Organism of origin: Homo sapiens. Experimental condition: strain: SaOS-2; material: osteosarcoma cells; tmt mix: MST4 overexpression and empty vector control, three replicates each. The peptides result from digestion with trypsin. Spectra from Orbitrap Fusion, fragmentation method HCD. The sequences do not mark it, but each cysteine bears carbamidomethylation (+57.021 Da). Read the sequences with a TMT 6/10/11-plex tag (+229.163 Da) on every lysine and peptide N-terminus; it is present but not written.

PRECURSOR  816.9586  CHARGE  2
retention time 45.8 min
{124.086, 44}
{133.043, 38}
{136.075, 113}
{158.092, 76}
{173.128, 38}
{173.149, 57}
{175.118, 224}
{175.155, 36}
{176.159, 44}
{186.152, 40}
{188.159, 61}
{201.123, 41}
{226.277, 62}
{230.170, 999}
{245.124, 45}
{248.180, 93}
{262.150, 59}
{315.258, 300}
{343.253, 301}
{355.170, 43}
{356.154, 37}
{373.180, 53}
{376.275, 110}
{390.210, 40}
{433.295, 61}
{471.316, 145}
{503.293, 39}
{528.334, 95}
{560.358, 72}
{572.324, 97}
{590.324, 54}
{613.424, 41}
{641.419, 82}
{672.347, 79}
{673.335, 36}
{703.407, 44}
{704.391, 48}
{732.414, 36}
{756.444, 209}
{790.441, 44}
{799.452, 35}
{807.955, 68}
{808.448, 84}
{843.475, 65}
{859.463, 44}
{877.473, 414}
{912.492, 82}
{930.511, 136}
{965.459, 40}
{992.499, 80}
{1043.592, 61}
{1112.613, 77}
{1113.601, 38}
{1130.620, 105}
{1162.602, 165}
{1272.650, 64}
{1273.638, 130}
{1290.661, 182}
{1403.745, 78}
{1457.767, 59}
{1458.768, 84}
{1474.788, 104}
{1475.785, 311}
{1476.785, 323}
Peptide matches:
1. IQGLDSSLSLQSR 99%
Modifications: only the fixed ones
Calculated mass: 1631.9045 Da
Error: -1.2 ppm
Share of listed intensity explained: 68%
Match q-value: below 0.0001
Species: Homo sapiens
Measured neutral mass: 1631.903 Da
Residues whose order the peaks leave open: none
Fragment annotation:
175.118 y1
262.150 y2
390.210 y3
503.293 y4
590.324 y5
703.407 y6
790.441 y7
877.473 y8
992.499 y9
1162.602 y11
1290.661 y12
343.253 b1
471.316 b2
528.334 b3
641.419 b4
756.444 b5
843.475 b6
930.511 b7
1043.592 b8
1130.620 b9
158.092 y1-NH3
245.124 y2-NH3
373.180 y3-NH3
859.463 y8-H2O
1272.650 y12-H2O
1273.638 y12-NH3
912.492 b7-H2O
1112.613 b9-H2O
1113.601 b9-NH3
315.258 a1
613.424 a4
807.955 precursor-H2O 2+
808.448 precursor-NH3 2+
173.128 internal SL-CO
201.123 internal SL
230.170 whole tag